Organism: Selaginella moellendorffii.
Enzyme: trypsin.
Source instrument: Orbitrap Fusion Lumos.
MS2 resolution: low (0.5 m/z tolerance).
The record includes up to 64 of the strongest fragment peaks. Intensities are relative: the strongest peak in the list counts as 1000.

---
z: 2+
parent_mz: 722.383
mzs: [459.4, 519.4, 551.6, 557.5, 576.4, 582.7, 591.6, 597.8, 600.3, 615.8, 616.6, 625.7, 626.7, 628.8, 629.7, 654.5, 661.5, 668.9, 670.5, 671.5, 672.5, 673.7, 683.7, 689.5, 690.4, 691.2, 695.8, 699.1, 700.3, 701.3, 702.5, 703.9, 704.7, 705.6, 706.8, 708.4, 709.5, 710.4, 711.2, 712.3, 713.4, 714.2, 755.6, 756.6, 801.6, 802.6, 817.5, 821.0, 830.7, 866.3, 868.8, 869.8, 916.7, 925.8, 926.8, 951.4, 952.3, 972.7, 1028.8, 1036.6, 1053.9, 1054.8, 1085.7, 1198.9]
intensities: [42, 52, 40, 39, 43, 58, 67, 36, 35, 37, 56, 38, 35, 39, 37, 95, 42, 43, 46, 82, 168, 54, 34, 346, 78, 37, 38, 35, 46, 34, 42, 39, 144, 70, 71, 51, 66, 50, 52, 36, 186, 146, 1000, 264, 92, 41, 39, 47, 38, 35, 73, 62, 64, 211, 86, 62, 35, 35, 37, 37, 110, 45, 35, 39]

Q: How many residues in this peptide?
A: The peptide has 13 residues.

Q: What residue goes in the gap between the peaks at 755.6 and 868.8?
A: A difference of 113.2 is observed; it matches leucine or isoleucine (L/I), residue mass 113.1.

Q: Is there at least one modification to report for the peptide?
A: No, none.

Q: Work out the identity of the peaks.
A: 755.6 y7 | 689.5 b6 | 756.6 y7 13C | 925.8 y9 | 713.4 parent-H2O 2+ | 672.5 b6-NH3 | 1053.9 y10 | 926.8 y9 13C | 671.5 b6-H2O | 690.4 b6 13C | 868.8 y8 | 519.4 b4 | 1054.8 y10 13C | 576.4 b5 | 661.5 a6 | 1198.9 b11 | 972.7 b9 | 1085.7 b10

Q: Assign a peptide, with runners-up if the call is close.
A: FDQQGLPADLIAR
Assignment confidence: very high

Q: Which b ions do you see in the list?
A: b4, b5, b6, b9, b10 and b11.